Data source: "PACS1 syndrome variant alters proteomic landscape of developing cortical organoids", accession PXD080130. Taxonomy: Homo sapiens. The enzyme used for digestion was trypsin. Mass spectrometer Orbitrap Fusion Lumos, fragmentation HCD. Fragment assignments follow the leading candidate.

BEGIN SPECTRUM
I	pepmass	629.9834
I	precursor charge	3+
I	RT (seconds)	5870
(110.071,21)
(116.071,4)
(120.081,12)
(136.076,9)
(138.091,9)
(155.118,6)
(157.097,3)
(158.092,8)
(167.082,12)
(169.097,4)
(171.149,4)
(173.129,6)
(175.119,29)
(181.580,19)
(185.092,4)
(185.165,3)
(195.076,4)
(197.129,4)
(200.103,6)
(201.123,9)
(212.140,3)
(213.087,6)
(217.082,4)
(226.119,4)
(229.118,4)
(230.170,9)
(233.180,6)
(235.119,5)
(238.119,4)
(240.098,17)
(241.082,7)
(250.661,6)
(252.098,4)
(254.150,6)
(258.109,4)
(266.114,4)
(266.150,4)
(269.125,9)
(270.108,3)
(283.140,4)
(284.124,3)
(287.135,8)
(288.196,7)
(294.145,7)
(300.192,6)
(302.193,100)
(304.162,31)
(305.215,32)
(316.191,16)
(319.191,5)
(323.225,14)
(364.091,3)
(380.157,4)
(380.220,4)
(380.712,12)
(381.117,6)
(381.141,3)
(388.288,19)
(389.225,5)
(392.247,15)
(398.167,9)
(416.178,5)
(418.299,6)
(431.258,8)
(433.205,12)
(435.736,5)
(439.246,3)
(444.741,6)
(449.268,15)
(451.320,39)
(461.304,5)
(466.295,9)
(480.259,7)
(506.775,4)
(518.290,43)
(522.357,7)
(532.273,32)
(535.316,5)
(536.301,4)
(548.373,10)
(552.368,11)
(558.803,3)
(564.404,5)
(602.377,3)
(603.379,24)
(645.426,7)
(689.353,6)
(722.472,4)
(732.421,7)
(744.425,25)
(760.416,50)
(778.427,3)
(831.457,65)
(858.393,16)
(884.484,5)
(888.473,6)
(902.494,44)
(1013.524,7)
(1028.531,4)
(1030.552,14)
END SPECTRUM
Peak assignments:
831.457 → y7
760.416 → b5-98
902.494 → y8
518.290 → b3-98
532.273 → y4
305.215 → intact tag
304.162 → y2
175.119 → y1
744.425 → y6
858.393 → b5
449.268 → b2
392.247 → b1
1030.552 → y9
433.205 → y3
287.135 → y2-17
158.092 → y1-17
431.258 → b2-18
1013.524 → y9-17
888.473 → b6-98
300.192 → internal-SLV
416.178 → y3-17
884.484 → y8-18
506.775 → y9-18^2+
Call: [TMTpro]-SGS[Phospho]IEQASLVVEER
Probability correct: 0.99
Mods: a TMTpro tag on the N-terminus and phosphorylation on S3
Elemental formula: C70[13C]7H132N19[15N]2O31P
Theoretical neutral mass: 1886.9311 Da
Precursor error: -1.5 ppm
Intensity explained: 42%
Bonds covered: 10 of 13
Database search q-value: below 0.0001
Order taken from the database: S3-E5, L9-V10